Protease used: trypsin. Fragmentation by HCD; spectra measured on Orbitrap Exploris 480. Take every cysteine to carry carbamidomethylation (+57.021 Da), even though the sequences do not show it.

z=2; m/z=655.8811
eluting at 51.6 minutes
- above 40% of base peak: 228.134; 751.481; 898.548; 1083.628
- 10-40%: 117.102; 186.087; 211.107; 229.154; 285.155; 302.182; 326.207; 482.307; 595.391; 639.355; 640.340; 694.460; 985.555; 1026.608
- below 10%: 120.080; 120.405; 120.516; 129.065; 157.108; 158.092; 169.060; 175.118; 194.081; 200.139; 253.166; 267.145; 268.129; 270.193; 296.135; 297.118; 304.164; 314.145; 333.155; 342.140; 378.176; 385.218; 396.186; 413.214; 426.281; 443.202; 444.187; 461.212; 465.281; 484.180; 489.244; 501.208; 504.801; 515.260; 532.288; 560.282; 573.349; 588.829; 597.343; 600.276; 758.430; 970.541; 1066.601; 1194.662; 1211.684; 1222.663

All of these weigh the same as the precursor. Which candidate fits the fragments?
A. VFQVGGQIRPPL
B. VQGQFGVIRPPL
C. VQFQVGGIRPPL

Candidate B, VQGQFGVIRPPL. Matches among the b and y ions: 6 for A, 15 for B and 8 for C.

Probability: 99%
Explained peaks: 229.154 y2 +PL; 326.207 y3 +P; 482.307 y4 +R; 595.391 y5 +I; 694.460 y6 +V; 751.481 y7 +G; 898.548 y8 +F; 1026.608 y9 +Q; 1083.628 y10 +G; 1211.684 y11 +Q; 228.134 b2 +VQ; 285.155 b3 +G; 413.214 b4 +Q; 560.282 b5 +F; 985.555 b9; 465.281 y4-17; 1066.601 y10-17; 1194.662 y11-17; 211.107 b2-17; 267.145 b3-18; 268.129 b3-17; 396.186 b4-17; 600.276 b6-17; 200.139 a2; 385.218 a4; 532.288 a5; 158.092 internal QG-28; 186.087 internal QG; 270.193 internal IR; 304.164 internal FGV; 314.145 internal QGQ; 333.155 internal GQF; 426.281 internal GVIR; 461.212 internal QGQF; 120.080 immonium F